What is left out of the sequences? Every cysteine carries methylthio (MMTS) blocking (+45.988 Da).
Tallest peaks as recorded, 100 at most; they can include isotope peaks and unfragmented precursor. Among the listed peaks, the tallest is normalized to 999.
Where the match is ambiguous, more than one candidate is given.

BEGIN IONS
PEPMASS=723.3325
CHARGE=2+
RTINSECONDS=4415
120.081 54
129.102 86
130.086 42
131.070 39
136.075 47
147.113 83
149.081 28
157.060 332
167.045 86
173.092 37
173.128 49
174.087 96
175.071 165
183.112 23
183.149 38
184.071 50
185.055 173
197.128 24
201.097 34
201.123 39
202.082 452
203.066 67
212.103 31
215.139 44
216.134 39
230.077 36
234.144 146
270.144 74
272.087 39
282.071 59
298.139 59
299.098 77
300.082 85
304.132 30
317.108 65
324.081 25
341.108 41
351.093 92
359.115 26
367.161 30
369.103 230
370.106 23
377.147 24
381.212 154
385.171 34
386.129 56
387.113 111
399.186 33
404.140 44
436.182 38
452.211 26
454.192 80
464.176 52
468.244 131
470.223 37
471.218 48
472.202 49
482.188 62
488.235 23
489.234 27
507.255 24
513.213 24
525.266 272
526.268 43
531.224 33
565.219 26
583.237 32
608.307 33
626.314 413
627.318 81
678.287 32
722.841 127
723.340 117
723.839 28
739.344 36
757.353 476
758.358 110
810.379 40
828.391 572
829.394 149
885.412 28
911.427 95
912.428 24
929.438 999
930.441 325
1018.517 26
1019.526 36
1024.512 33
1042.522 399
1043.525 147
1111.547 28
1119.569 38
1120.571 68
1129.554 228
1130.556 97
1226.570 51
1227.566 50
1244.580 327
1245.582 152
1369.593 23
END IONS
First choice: SNN[Deamidated]SITAMTGSFSK (prob. 99%)
Modified residues: deamidation on N3
Chemical formula: C59H96N16O24S
Precursor error: +0.0 ppm
Intensity explained: 76%
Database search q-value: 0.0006
Ions assigned: 929.438 is y9, 828.391 is y8, 757.353 is y7, 202.082 is b2, 626.314 is y6, 1042.522 is y10, 1244.580 is y12, 930.441 is y9 iso1, 525.266 is y5, 1129.554 is y11, 185.055 is b2-NH3, 175.071 is int. N[Deamidated]S-CO, 381.212 is y3, 1245.582 is y12 iso1, 829.394 is y8 iso1, 1043.525 is y10 iso1, 234.144 is y2, 468.244 is y4, 387.113 is b4-NH3, 758.358 is y7 iso1, 1130.556 is y11 iso1, 174.087 is a2, 911.427 is y9-H2O, 129.102 is y1-H2O, 300.082 is b3-NH3, 147.113 is y1, 627.318 is y6 iso1, 299.098 is b3-H2O, 203.066 is int. N[Deamidated]S, 317.108 is b3, 386.129 is b4-H2O, 120.081 is Imm-F, 1226.570 is y12-H2O, 184.071 is b2-H2O, 1227.566 is y12-H2O iso1, 173.128 is int. SI-CO, 404.140 is b4, 215.139 is int. IT, 526.268 is y5 iso1, 130.086 is y1-NH3, 810.379 is y8-H2O, 216.134 is y2-H2O, 201.123 is int. SI, 173.092 is int. TA, 230.077 is int. NN[Deamidated], 739.344 is y7-H2O, 1024.512 is y10-H2O, 608.307 is y6-H2O, 304.132 is int. TAM, 1111.547 is y11-H2O, 507.255 is y5-H2O, 377.147 is int. MTGS, 197.128 is int. IT-H2O, 912.428 is y9-H2O iso1, 183.112 is int. SI-H2O

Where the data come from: The material is from Marchantia polymorpha. Digestion was done with trypsin. Acquisition: HCD on Orbitrap Exploris 480.